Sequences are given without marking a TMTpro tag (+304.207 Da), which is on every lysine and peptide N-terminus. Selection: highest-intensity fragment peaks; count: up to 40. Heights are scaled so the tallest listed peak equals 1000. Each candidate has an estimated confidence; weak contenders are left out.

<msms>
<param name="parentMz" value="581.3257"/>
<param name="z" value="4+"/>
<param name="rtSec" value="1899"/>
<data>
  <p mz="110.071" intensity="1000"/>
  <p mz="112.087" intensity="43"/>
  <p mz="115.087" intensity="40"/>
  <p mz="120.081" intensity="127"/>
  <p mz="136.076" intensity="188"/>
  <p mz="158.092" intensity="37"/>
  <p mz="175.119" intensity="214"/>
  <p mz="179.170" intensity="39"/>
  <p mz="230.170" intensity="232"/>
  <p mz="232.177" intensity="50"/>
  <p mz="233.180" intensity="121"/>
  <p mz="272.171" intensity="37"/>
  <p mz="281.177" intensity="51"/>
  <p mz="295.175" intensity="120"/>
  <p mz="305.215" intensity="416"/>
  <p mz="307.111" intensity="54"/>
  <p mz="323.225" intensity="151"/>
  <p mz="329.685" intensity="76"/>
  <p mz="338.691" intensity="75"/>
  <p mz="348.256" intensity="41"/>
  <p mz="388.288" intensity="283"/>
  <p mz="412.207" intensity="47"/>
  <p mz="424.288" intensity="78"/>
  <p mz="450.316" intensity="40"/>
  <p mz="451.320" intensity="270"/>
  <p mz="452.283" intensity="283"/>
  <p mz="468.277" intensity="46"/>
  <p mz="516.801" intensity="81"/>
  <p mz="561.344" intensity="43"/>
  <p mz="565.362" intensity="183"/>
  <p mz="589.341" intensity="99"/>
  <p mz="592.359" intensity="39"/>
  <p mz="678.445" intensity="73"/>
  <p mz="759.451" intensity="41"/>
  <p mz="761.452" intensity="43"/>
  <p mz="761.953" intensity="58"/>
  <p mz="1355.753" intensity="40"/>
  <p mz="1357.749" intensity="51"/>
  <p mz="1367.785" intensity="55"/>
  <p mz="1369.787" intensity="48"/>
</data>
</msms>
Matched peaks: 451.320 is y1 +K, 565.362 is y2 +N, 678.445 is y3 +I, 452.283 is b1 +F, 589.341 is b2 +H, 295.175 is b2(2+), 338.691 is b3(2+) +S, 412.207 is b4(2+) +M(ox), 329.685 is b3-H2O(2+), 424.288 is a1, 561.344 is a2, 110.071 is imm H, 120.081 is imm F, 305.215 is intact tag
Proposed peptide: FHSM(ox)KMEEINK
Confidence: 85%
Not ruled out: FHSMKM(ox)EEINK (confidence 15%)
Positional isomers that this scan does not fully resolve.
Mods: oxidation on M4
Precursor error: +1.9 ppm
Matched intensity: 58%
Source protein: DNA repair protein RAD50 (RAD50, Q92878)
Measured neutral mass: 2321.274 Da
Residues the ladder does not order: K5-E8

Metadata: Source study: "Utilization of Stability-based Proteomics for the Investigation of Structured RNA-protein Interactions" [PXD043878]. The sample is from Homo sapiens. Protease for the digest: trypsin. Fragmentation was carried out by HCD, with Orbitrap Exploris 480 as the instrument.